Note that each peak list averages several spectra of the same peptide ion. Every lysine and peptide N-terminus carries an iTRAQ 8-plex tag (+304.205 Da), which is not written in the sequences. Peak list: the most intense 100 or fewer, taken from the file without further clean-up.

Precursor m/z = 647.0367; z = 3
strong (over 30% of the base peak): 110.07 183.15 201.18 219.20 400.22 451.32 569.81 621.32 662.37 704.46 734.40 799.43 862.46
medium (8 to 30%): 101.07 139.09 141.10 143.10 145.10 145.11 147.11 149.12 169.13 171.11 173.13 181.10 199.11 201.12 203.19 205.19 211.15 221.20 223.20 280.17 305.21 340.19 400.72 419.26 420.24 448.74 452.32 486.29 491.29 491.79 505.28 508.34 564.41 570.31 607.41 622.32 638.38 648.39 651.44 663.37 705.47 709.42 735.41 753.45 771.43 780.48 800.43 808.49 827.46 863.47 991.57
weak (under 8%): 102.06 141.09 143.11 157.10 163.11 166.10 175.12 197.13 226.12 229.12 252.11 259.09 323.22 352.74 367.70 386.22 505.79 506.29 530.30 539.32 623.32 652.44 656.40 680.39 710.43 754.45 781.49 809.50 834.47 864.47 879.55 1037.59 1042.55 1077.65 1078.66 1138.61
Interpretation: NSDIQPTVESLK - near certain
Chemical formula: C70[13C]14H143N21[15N]2O28
Calculated monoisotopic mass: 1938.0883 Da
Explained intensity: 28%
Order not fixed by the main ion series: S2-D3, P6-T7
Peak assignments:
- Q immonium, 101.07
- E immonium, 102.06
- intact tag, 305.21
- b1+, 419.26
- y1+, 451.32
- y1+ isotope, 452.32
- y2+, 564.41
- b3+, 621.32
- b3+ isotope, 622.32
- b3+ 2nd isotope, 623.32
- y3+, 651.44
- y3+ isotope, 652.44
- b4+, 734.40
- b4+ isotope, 735.41
- y4+, 780.48
- y4+ isotope, 781.49
- a5+, 834.47
- b5+, 862.46
- b5+ isotope, 863.47
- b5+ 2nd isotope, 864.47
- y5+, 879.55
- b7-H2O+, 1042.55
- y7+, 1077.65
- y7+ isotope, 1078.66

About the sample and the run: Sample source (organism): Escherichia coli. Acquired with HCD fragmentation.